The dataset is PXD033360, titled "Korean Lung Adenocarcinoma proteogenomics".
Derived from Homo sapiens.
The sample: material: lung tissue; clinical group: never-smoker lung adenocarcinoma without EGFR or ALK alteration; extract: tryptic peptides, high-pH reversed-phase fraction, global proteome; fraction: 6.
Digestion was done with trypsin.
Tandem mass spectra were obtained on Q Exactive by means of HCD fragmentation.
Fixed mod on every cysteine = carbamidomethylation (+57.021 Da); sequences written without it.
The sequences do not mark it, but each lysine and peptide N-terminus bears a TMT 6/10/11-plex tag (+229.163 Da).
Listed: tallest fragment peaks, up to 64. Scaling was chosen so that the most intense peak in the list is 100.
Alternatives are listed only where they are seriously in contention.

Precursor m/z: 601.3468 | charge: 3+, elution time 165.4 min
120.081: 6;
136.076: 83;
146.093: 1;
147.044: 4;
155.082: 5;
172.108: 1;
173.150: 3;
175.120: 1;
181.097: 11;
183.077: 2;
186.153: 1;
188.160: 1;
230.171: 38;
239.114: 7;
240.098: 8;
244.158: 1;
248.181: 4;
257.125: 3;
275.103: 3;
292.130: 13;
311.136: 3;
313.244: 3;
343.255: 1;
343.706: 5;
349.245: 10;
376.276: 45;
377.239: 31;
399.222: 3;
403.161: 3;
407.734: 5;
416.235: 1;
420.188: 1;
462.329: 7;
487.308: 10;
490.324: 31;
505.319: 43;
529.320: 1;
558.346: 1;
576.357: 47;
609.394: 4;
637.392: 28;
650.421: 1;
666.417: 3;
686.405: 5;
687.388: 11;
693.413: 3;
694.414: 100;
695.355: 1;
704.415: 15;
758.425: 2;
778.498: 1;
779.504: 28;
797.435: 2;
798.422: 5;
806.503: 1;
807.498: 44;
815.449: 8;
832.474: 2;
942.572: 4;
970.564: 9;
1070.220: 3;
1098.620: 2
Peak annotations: y1 +K (376.28), y2 +E (505.32), y3 +A (576.36), y4 +Q (704.42), y5 +Q (832.47), b1 +F (377.24), b2 +L (490.32), b3 +F (637.39), b4 +G (694.41), b5 +I (807.50), b6 +Y (970.56), b7 +Q (1098.62), y2-H2O (487.31), y2-H2O^2+ (244.16), y3-H2O (558.35), y4-H2O (686.41), y4-NH3 (687.39), y4-H2O^2+ (343.71), y5-NH3 (815.45), y5-H2O^2+ (407.73), a1 (349.25), a2 (462.33), a3 (609.39), a4 (666.42), a5 (779.50), a6 (942.57), int(QQ) (257.13), int(YQ) (292.13), int(YQQ) (420.19), imm(F) (120.08), imm(Y) (136.08), cleaved tag (230.17)
Sequence: FLFGIYQQAEK (99%)
Molecular formula: C81[13C]8H134N16[15N]2O21 | Mass error: +0.3 ppm | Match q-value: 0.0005 | Protein's organism: Homo sapiens | Precursor neutral mass: 1801.019 Da | Residues the ladder does not order: none